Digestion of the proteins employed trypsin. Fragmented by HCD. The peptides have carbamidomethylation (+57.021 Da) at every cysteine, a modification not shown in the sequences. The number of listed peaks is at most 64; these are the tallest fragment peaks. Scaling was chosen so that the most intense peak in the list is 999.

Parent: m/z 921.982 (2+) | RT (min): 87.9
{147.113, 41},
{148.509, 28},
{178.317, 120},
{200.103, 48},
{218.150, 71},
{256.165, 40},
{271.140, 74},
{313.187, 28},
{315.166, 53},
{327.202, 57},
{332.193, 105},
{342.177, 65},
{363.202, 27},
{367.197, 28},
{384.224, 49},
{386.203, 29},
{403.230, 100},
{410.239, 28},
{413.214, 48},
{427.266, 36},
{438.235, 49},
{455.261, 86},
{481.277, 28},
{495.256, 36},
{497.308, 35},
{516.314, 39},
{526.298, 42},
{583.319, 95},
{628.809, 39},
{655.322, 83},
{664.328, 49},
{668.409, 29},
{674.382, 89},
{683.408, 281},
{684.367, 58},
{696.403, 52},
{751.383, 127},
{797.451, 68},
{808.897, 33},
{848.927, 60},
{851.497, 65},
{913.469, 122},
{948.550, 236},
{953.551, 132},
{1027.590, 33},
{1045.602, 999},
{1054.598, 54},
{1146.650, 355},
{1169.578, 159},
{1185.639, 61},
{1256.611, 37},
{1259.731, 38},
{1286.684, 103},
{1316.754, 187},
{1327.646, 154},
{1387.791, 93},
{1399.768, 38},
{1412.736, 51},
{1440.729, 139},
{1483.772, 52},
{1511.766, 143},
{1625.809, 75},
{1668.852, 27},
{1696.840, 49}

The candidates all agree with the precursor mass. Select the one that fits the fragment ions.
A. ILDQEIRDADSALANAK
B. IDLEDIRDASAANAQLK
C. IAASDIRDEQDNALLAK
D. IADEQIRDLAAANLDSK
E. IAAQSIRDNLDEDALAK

A, namely ILDQEIRDADSALANAK. Matched b and y fragment ions: 18 for A, 4 for B, 6 for C, 4 for D and 7 for E.

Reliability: 0.99
Labelled peaks: 147.113 (y1); 218.150 (y2); 256.165 (int(ALA)); 315.166 (y3-NH3); 332.193 (y3); 386.203 (y4-NH3); 403.230 (y4); 516.314 (y5); 628.809 (b11++); 655.322 (b12-H2O++); 664.328 (b12++); 674.382 (y7); 751.383 (y14++); 808.897 (y15++); 848.927 (b16++); 913.469 (precursor-NH3++); 1169.578 (b10); 1256.611 (b11); 1327.646 (b12); 1412.736 (a13); 1440.729 (b13); 1483.772 (a14); 1511.766 (b14); 1625.809 (b15); 1668.852 (a16); 1696.840 (b16)
Further peaks fit a co-eluting peptide: AQAALAGITPPPAPPVAATK (2+, m/z 921.53): 200.103 (b2); 271.140 (b3); 342.177 (b4); 455.261 (b5); 526.298 (b6); 583.319 (b7); 683.408 (y7); 696.403 (b8); 797.451 (b9); 851.497 (y9); 948.550 (y10); 1045.602 (y11); 1146.650 (y12); 1259.731 (y13); 1316.754 (y14); 1387.791 (y15)